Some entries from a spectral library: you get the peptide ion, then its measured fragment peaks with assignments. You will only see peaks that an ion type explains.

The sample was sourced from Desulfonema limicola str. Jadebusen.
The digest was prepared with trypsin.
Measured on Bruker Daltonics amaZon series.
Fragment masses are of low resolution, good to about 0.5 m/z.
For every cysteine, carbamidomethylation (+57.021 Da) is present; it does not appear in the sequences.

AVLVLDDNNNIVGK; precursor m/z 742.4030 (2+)
303.20   547 [y3]
383.38   287 [b4]
416.41   299 [y4]
530.52   242 [y5]
733.59   999 [p-H2O++]
758.54   148 [y7]
988.52   334 [y9]
1101.79   223 [y10]
1164.65   156 [b11-NH3]
1181.74   376 [b11]
1280.82   653 [b12]
P(correct): 99%

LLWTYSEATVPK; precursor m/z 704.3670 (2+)
226.15   199 [y2-H2O]
244.18   999 [y2]
325.40   110 [y3-H2O]
413.43   176 [b3]
444.44   456 [y4]
514.38   271 [b4]
591.44   602 [y10++]
626.62   73 [y6-H2O]
644.47   176 [y6]
659.45   204 [b5-H2O]
677.60   435 [b5]
695.55   852 [p-H2O++]
731.59   682 [y7]
746.41   71 [b6-H2O]
894.61   439 [y8]
946.58   65 [b8-H2O]
995.58   153 [y9]
1047.55   122 [b9-H2O]
1065.72   338 [b9]
1164.82   347 [b10]
1165.79   292 [b10 13C]
1181.84   206 [y10]
1182.72   115 [y10 13C]
1261.81   46 [b11]
P(correct): 99%

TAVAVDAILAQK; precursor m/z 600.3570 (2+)
275.22   162 [y2]
329.21   75 [y3-NH3]
346.28   999 [y3]
442.35   372 [b5]
459.38   753 [y4]
572.47   180 [y5]
643.56   188 [y6]
741.58   389 [b8]
758.65   908 [y7]
836.60   118 [b9-H2O]
854.56   852 [b9]
857.66   238 [y8]
925.65   369 [b10]
928.73   447 [y9]
1027.74   518 [y10]
1053.78   240 [b11]
P(correct): 99%